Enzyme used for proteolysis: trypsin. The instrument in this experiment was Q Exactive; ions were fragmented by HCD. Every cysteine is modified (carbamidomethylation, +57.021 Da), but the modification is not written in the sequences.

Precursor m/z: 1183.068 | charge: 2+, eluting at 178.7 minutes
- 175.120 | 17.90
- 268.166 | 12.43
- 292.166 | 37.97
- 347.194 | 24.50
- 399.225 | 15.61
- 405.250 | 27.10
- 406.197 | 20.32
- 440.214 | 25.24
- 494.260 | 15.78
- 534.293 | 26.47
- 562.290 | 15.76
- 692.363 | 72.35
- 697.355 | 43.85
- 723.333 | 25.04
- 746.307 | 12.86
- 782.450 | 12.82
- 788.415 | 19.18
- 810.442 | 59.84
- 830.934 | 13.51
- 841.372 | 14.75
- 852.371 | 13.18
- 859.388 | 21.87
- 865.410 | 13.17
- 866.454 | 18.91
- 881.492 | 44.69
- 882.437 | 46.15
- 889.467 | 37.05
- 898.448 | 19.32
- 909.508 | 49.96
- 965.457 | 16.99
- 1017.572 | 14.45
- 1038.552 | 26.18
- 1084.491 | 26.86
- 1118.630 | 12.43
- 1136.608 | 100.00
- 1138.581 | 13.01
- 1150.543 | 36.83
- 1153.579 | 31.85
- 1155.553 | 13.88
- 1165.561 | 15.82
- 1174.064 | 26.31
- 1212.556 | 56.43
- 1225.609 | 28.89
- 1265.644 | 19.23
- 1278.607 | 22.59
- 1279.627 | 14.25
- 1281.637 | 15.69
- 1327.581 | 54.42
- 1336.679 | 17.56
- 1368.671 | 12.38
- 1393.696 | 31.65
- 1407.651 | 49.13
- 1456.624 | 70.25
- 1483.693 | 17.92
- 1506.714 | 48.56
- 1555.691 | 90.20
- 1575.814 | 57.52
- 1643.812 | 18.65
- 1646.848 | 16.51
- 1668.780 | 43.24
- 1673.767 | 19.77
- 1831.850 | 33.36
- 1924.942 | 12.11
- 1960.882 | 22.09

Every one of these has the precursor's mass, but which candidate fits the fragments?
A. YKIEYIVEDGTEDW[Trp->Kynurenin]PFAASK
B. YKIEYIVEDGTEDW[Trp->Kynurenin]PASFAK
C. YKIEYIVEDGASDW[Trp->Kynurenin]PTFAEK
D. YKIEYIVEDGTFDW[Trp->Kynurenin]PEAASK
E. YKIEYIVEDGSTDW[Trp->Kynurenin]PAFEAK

Chosen: C (YKIEYIVEDGASDW[Trp->Kynurenin]PTFAEK).

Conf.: 90%
Annotated peaks:
292.166  b2+
347.194  y3+
405.250  b3+
406.197  int IEY
494.260  y4+
534.293  b4+
692.363  y6+
697.355  b5+
782.450  a6+
810.442  b6+
865.410  y7-NH3+
882.437  y7+
909.508  b7+
1038.552  b8+
1084.491  y9+
1153.579  b9+
1174.064  p-H2O++
1212.556  y11+
1281.637  b11+
1327.581  y12+
1368.671  b12+
1456.624  y13+
1483.693  b13+
1555.691  y14+
1668.780  y15+
1673.767  b14+
1831.850  y16+
1960.882  y17+